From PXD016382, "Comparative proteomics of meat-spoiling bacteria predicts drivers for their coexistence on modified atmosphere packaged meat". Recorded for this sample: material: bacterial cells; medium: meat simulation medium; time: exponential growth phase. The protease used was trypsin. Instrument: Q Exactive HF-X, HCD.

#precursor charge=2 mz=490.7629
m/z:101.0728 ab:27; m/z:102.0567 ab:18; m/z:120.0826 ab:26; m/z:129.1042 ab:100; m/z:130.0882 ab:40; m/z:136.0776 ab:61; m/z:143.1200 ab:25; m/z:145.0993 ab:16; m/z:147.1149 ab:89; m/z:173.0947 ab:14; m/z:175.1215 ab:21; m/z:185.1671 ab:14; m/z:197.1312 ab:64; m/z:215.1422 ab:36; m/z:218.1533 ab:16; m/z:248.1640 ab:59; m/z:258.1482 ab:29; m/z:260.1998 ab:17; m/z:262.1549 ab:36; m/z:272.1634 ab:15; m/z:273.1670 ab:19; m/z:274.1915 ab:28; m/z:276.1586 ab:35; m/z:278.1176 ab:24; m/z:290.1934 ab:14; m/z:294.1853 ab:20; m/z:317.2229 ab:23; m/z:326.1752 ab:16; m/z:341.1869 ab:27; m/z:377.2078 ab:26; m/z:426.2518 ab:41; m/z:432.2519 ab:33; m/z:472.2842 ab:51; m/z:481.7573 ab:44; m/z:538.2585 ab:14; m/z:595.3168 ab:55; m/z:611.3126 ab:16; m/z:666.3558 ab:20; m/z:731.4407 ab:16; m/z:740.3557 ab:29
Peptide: QSGIYN[Deamidated]GLK
Confidence in the match: firm, 99%
Molecular formula: C43H69N11O15
Calculated mass: 979.4975 Da
Mass error: +14.0 ppm
Explained intensity: 41%
Backbone bonds with an ion: 5 of 8
From protein: Cof-type HAD-IIB family hydrolase (BTBSAS_40132, A0A1D2KMY5)
Location: 244-252
Protein's organism: Brochothrix thermosphacta
Order not shown by the fragments: Q1-I4
Ions assigned:
101.0728 a1
129.1042 y1-H2O
130.0882 y1-NH3
136.0776 imm. Y
147.1149 y1
258.1482 int SGI
260.1998 y2
317.2229 y3
432.2519 y4
481.7573 parent-H2O²⁺
595.3168 y5